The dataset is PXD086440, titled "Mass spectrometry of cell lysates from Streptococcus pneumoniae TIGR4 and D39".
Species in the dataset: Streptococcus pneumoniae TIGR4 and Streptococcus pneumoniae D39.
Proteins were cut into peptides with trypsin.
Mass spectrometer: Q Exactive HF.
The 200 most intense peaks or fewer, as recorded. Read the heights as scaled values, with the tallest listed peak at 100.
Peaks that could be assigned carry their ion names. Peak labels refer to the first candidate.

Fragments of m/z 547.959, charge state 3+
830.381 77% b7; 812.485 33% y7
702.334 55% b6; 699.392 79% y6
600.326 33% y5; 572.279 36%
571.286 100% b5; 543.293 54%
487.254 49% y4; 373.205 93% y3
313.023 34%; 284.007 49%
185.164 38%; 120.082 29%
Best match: DREGIMQLVINPEK
Confidence: confident
Modifications: none
Molecular formula: C70H120N20O23S
Cleavages seen: 7 of 13
Protein: Aspartate--tRNA ligase (aspS, Q04I59)
Residues: 41-54
Taxon: Streptococcus pneumoniae
Measured neutral mass: 1640.855 Da